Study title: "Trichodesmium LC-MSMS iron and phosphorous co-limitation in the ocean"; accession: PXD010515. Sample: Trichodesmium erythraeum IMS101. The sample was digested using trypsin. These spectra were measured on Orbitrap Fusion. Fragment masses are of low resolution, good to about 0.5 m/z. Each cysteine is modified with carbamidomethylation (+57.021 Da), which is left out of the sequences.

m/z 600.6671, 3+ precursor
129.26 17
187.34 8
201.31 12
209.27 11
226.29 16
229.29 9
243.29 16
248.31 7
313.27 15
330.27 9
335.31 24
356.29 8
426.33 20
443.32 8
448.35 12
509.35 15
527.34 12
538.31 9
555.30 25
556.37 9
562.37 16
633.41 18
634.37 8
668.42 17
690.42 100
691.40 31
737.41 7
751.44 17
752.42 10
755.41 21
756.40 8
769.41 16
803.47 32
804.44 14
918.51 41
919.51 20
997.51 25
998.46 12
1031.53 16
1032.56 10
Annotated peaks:
- y2 +TK, 248.31
- y3 +S, 335.31
- y4 +L, 448.35
- y5 +N, 562.37
- y6 +A, 633.41
- y7 +G, 690.42
- y8 +L, 803.47
- y9 +D, 918.51
- y10 +L, 1031.53
- b2 +NK, 243.29
- b5 +PSQ, 555.30
- b6 +L, 668.42
- b7 +T, 769.41
- b9 +LD, 997.51
- b5-NH3, 538.31
- b7-H2O, 751.44
- a5, 527.34
- b5 13C, 556.37
- y6 13C, 634.37
- y7 13C, 691.40
- y8 13C, 804.44
- y9 13C, 919.51
- b9 13C, 998.46
- y10 13C, 1032.56
Best hit: NKPSQLTLDLGANLSTK (99%)
Chemical formula: C77H134N22O27 | Theoretical neutral mass: 1798.9789 Da | Precursor mass error: +0.3 ppm | Matched intensity: 73% | Bond coverage: 12 of 16 | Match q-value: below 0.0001 | Protein: Phycobilisome linker polypeptide (Tery_4105, Q10XB1) | Position in protein: 171-187 | Order taken from the database: N1-K2, P3-Q5, T16-K17